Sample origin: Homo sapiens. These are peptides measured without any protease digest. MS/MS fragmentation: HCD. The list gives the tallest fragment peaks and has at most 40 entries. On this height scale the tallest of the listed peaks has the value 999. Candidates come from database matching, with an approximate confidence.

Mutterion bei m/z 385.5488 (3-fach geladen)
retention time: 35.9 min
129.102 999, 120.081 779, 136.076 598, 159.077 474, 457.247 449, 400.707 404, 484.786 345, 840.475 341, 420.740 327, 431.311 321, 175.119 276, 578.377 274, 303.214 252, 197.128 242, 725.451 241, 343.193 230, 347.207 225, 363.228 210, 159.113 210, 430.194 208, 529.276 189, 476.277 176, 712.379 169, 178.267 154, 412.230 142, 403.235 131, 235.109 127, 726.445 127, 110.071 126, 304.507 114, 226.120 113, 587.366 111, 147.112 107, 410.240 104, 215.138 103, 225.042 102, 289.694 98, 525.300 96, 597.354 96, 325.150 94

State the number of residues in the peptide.
9 residues.

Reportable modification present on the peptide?
None to report.

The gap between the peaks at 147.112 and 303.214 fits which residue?
The spacing comes out at 156.102. That corresponds to arginine (R), residue mass 156.101.

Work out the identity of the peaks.
- y1 +K, 147.112
- y2 +R, 303.214
- y3 +K, 431.311
- y4 +F, 578.377
- y4(2+), 289.694
- y5 +F, 725.451
- y5(2+), 363.228
- y6 +D, 840.475
- y6(2+), 420.740
- y7(2+) +K, 484.786
- y8(3+) +A, 347.207
- b4, 430.194
- y1-H2O, 129.102
- y6-NH3(2+), 412.230
- y7-NH3(2+), 476.277
- a2, 159.077
- imm(F), 120.081

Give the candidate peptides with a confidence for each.
DAKDFFKRK, probability 0.99